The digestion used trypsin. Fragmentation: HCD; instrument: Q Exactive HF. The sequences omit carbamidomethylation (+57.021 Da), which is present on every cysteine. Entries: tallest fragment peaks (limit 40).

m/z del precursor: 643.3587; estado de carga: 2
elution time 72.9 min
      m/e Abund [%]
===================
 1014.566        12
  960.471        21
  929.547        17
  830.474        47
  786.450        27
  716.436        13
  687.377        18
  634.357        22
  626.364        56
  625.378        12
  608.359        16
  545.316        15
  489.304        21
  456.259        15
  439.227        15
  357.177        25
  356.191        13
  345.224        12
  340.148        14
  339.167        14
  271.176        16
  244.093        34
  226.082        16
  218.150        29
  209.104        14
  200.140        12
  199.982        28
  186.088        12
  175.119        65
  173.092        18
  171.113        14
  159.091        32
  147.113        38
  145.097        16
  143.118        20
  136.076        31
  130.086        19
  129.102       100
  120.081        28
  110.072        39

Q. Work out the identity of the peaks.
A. y1 = 147.11; y2 = 218.15; y5 = 489.30; y7 = 716.44; y8 = 830.47; y9 = 929.55; b2 = 244.09; b3 = 357.18; y1-H2O = 129.10; y1-NH3 = 130.09; y2-H2O = 200.14; b2-H2O = 226.08; b3-H2O = 339.17; b3-NH3 = 340.15; parent-H2O++ = 634.36

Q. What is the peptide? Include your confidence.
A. QDLVNNLGTIAK
Posterior probability: 99%
Further peaks fit a co-eluting peptide: TATDIVQVDGLR [z=2] - b2 = 173.09; y1 = 175.12; y3 = 345.22; y6 = 687.38; y7 = 786.45; y9 = 1014.57